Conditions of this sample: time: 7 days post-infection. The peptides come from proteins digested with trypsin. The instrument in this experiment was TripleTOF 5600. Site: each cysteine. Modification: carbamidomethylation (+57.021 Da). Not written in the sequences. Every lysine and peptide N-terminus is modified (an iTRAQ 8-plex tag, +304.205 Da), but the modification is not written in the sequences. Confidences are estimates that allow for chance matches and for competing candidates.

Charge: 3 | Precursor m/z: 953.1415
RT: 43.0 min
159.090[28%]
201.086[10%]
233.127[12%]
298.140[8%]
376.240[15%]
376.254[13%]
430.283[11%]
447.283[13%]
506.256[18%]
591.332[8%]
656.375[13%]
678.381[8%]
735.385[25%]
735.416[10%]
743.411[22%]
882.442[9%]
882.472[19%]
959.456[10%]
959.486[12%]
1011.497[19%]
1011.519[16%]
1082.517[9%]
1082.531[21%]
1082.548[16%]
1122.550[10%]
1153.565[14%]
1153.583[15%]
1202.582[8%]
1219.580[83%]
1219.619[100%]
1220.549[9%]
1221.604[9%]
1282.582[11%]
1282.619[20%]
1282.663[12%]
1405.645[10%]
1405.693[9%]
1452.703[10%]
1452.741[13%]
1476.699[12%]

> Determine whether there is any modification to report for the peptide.
No reportable modification.

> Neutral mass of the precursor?
2856.403 Da; that is (m/z − 1.00728) times 3.

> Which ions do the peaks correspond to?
[(430.283, "y4+"), (656.375, "y6+ +PE"), (743.411, "y7+ +S"), (959.486, "y9+ +SE"), (1122.550, "y10+ +Y"), (1219.580, "y11+ +P"), (1405.693, "y12+ +W"), (1476.699, "y13+ +A"), (376.254, "b1+ +A"), (447.283, "b2+ +A"), (591.332, "b4+ +GS"), (678.381, "b5+ +S"), (735.385, "b6+ +G"), (882.472, "b7+ +F"), (1011.497, "b8+ +E"), (1082.548, "b9+ +A"), (1153.583, "b10+ +A"), (1282.619, "b11+ +E"), (1452.741, "b13+ +VA"), (1202.582, "y11-NH3+"), (201.086, "internal EA"), (298.140, "internal PEA"), (159.090, "imm W")]

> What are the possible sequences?
- AAGSSGFEAAEVAWPYSESPEALAR (high)

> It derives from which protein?
Hydroxypyruvate isomerase (putative) (HYI, A0ABI8AF89), residues 26 to 50.